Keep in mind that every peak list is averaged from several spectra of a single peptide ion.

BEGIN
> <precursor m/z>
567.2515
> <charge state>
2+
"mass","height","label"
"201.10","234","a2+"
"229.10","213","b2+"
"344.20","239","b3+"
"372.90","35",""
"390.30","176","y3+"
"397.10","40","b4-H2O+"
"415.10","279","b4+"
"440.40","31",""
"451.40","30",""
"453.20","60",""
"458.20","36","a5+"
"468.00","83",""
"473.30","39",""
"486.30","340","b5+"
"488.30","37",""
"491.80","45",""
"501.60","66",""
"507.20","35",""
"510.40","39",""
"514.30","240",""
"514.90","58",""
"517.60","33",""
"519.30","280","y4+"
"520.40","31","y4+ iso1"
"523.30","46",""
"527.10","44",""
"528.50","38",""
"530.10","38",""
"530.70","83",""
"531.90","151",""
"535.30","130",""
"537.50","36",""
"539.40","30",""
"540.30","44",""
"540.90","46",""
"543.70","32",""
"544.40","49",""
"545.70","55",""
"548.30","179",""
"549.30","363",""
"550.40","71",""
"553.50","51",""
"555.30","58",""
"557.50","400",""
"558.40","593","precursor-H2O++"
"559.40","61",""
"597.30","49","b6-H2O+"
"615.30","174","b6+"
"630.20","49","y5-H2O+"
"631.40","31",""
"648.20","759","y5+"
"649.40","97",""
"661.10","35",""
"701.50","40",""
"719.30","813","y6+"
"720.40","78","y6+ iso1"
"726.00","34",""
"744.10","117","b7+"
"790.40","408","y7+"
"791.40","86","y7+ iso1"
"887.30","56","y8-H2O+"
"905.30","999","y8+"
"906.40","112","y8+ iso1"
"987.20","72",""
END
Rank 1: DLDAAEENEK (confidence 99%)
Modified residues: none
Formula: C45H72N12O22
Matched intensity: 66%
Backbone bonds with an ion: 6 of 9
Protein's organism: Schizosaccharomyces pombe
Stretches of unproven order: D1-L2, N8-K10

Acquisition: The origin of the sample is Schizosaccharomyces pombe. Fragmentation mode: CID. Expect fragment mass errors of up to 0.5 m/z.